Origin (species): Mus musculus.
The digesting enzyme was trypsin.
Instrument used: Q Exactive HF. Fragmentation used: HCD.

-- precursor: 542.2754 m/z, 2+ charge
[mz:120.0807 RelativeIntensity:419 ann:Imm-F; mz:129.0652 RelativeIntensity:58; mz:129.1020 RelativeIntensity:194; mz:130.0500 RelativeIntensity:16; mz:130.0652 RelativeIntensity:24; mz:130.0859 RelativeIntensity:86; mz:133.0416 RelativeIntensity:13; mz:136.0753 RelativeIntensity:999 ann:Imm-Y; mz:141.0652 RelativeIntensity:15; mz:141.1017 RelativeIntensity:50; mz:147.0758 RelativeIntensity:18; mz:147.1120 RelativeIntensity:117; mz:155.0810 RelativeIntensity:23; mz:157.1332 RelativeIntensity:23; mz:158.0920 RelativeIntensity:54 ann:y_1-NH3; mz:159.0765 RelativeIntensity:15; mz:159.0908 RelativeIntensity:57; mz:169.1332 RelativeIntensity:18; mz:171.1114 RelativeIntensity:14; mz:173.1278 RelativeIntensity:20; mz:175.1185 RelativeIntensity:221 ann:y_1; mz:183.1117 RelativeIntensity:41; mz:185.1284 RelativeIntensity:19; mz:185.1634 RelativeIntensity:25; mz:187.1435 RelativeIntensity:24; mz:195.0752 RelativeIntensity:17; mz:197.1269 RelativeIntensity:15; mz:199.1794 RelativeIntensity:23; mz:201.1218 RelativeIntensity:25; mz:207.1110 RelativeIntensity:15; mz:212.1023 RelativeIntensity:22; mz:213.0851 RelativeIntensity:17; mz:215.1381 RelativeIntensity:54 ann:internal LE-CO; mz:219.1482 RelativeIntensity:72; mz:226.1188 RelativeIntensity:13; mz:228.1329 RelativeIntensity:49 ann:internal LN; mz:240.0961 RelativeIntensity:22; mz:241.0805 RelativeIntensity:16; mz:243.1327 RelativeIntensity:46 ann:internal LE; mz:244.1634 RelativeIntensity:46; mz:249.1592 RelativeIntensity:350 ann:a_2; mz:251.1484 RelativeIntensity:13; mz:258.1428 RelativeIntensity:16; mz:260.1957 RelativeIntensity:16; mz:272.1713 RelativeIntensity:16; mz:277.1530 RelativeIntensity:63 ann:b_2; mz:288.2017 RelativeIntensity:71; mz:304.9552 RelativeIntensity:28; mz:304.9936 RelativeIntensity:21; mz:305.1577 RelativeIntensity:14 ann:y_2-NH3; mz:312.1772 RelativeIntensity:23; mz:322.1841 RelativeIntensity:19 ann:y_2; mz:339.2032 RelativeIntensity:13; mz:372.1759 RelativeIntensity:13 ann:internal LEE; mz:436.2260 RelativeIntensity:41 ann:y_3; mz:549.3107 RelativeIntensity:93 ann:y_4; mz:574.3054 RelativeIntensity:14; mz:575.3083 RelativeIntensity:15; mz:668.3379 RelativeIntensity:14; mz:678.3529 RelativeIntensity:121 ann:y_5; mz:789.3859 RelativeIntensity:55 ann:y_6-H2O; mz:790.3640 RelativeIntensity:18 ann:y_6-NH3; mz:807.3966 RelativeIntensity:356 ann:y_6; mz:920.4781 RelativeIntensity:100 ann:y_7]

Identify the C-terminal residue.
Residue: arginine (R).

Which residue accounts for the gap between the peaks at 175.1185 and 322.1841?
The step is 147.0656; phenylalanine (F) has residue mass 147.0684 and matches it.

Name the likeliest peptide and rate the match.
1. YLEELNFR (very high, 99%)